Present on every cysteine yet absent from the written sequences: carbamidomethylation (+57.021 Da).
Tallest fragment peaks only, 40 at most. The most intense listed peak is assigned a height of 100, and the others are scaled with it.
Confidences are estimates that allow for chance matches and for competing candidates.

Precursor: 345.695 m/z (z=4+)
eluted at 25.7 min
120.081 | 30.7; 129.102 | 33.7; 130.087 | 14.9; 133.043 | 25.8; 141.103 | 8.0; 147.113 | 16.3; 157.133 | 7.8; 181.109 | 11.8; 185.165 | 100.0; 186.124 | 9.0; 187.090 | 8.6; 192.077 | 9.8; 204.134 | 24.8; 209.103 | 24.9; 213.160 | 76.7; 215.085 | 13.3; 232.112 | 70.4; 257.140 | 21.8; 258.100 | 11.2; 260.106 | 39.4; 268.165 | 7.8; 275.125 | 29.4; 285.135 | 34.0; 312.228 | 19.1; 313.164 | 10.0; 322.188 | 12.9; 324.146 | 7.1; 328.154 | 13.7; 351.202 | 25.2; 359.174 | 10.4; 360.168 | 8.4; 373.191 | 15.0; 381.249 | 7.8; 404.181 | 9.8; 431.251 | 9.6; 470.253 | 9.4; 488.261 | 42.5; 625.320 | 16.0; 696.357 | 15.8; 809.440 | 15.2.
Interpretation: VLVCVLAHHFGK
Confidence in the match: secure
Other contenders: nothing close
Share of listed intensity explained: 86%; Bond coverage: 9 of 11; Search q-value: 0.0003; From protein: Hemoglobin subunit beta (HBB, P68871); Organism: Homo sapiens
Marked peaks: 120.08 F immonium | 129.10 y1-H2O | 130.09 y1-NH3 | 133.04 C(cam) immonium | 147.11 y1 | 181.11 AH-CO internal | 185.17 a2 | 186.12 y2-H2O | 204.13 y2 | 209.10 AH internal | 213.16 b2 | 232.11 VC-CO internal | 257.14 HF-CO internal | 260.11 VC internal | 275.13 HH internal | 285.14 HF internal | 312.23 b3 | 313.16 y5++ | 322.19 LAH internal | 351.20 y3 | 359.17 VCV internal | 373.19 LVC internal | 470.25 y4-H2O | 488.26 y4 | 625.32 y5 | 696.36 y6 | 809.44 y7

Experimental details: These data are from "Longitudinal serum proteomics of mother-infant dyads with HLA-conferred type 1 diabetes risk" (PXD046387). The sample was sourced from Homo sapiens. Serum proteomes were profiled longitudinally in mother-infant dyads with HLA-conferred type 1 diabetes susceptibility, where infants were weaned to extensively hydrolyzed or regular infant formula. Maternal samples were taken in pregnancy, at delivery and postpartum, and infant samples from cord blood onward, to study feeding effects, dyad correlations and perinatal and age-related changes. Sample conditions: material: serum; clinical group: HLA-conferred type 1 diabetes risk. Digestion of the proteins employed trypsin. The mass spectrometer used was Q Exactive HF, with HCD as the fragmentation method.